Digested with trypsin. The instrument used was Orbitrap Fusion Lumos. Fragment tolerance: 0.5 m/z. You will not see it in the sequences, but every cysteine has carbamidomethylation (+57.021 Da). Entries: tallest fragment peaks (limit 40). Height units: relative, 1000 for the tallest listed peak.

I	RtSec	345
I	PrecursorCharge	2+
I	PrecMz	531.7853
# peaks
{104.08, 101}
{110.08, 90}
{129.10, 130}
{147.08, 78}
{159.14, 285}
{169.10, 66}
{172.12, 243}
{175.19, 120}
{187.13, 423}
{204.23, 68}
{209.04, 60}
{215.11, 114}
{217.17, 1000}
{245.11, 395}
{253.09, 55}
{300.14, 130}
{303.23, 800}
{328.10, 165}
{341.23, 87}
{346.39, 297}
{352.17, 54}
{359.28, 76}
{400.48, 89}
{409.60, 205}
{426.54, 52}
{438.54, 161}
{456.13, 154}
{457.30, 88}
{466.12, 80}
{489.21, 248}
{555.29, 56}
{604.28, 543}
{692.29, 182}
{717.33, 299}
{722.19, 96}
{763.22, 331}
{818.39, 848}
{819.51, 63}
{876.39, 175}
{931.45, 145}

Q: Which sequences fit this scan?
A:
- MLTIDADKR	99%

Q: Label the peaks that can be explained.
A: 175.19 y1; 303.23 y2; 489.21 y4; 604.28 y5; 717.33 y6; 359.28 y6++; 818.39 y7; 931.45 y8; 466.12 y8++; 245.11 b2; 328.10 b3-H2O; 217.17 a2; 819.51 y7 isotope

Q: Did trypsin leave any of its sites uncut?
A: 1, located after K8.

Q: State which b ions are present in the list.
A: b2.